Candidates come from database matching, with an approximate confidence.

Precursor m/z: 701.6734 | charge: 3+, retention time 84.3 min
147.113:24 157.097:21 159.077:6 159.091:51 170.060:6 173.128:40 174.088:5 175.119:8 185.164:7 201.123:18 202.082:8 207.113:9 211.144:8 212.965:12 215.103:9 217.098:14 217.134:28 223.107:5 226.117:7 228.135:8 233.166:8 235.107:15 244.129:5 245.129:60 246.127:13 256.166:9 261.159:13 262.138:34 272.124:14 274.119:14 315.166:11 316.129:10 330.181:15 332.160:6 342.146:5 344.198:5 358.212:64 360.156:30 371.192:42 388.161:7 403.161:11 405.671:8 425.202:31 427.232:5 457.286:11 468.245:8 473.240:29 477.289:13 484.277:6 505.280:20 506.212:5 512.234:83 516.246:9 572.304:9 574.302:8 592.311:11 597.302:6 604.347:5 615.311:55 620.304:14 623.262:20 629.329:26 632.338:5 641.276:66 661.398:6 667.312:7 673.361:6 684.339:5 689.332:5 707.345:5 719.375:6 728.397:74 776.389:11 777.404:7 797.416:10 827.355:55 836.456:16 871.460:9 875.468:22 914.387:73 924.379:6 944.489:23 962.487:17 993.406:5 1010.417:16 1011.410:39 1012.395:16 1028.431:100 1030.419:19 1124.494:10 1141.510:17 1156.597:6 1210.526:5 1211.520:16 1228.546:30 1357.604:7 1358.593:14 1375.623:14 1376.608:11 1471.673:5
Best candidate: VGVDPFLFSINSWESYDK, high, 99%
Modifications: none; Chemical formula: C99H139N21O30; Mass error: -0.6 ppm; Intensity explained: 79%; Bonds covered: 16 of 17; Residues whose order the peaks leave open: V1-G2
Ions assigned: {"147.113": "y1", "157.097": "b2", "159.091": "imm W", "173.128": "internal SI-CO", "174.088": "internal NS-CO", "201.123": "internal SI", "202.082": "internal NS", "207.113": "internal FS-CO", "215.103": "internal VD", "217.098": "internal FS-H2O", "217.134": "internal PF-CO", "228.135": "internal IN", "233.166": "internal FL-CO", "235.107": "internal FS", "244.129": "y2-H2O", "245.129": "internal PF", "256.166": "b3", "261.159": "internal FL", "262.138": "y2", "272.124": "internal GVD", "274.119": "internal SW", "315.166": "internal SIN", "316.129": "internal WE", "358.212": "internal PFL", "360.156": "internal DPF", "371.192": "b4", "388.161": "internal NSW", "403.161": "internal SWE", "405.671": "y6-NH3 2+", "425.202": "y3", "468.245": "b5", "473.240": "internal DPFL", "505.280": "internal PFLF", "512.234": "y4", "592.311": "internal PFLFS", "597.302": "b6-H2O", "615.311": "b6", "623.262": "y5-H2O", "641.276": "y5", "728.397": "b7", "827.355": "y6", "875.468": "b8", "914.387": "y7", "944.489": "b9-H2O", "1010.417": "y8-H2O", "1011.410": "y8-NH3", "1028.431": "y8", "1124.494": "y9-NH3", "1141.510": "y9", "1210.526": "y10-H2O", "1211.520": "y10-NH3", "1228.546": "y10", "1357.604": "y11-H2O", "1358.593": "y11-NH3", "1375.623": "y11", "1471.673": "y12-NH3"}

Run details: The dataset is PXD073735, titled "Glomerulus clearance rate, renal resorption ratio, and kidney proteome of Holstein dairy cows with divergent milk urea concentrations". The sample material stems from Bos taurus. The sample: strain: German Holstein; material: kidney cortex and medulla; medium: total mixed ration, 15% crude protein. Proteins were digested with trypsin. The instrument was Q Exactive HF.